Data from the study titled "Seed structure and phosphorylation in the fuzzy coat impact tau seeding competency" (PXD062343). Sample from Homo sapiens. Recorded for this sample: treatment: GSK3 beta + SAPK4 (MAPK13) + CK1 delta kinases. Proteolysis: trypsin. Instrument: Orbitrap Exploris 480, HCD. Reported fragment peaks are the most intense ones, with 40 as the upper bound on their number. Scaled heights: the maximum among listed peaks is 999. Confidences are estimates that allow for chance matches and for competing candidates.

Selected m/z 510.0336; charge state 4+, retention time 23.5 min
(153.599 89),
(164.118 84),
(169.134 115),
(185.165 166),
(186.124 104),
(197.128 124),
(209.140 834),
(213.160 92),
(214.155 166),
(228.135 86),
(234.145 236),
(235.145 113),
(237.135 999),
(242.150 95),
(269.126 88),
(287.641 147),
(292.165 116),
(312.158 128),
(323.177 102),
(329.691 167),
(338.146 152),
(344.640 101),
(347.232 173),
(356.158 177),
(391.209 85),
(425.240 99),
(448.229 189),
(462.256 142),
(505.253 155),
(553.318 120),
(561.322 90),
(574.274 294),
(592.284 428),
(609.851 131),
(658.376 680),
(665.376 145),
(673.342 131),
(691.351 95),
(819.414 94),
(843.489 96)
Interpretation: HVPGGGSVQIVYK(cam)PVDLSK
Chance of being right: 90%
Alternative assignments: nothing close
Molecular formula: C92H149N25O27
Mass error: -0.1 ppm
Protein match: Microtubule-associated protein tau (MAPT, P10636)
Location: 616-634
Taxon: Homo sapiens
Precursor neutral mass: 2036.105 Da
Interpreted peaks: 169.134: VP-CO internal, 185.165: IV-CO internal, 197.128: VP internal, 209.140: a2+, 213.160: IV internal, 214.155: QI-CO internal, 228.135: VQ internal, 234.145: y2+, 237.135: b2+, 242.150: QI internal, 269.126: PGGG internal, 287.641: b7-H2O++, 312.158: PVD internal, 329.691: y6++, 347.232: y3+, 356.158: PGGGS internal, 391.209: b4+, 425.240: PVDL internal, 448.229: b5+, 462.256: y4+, 505.253: b6+, 553.318: y9++, 561.322: y5+, 574.274: b7-H2O+, 592.284: b7+, 609.851: y10++, 658.376: y6+, 665.376: y11-NH3++, 673.342: b8-H2O+, 691.351: b8+, 819.414: b9+, 843.489: y7+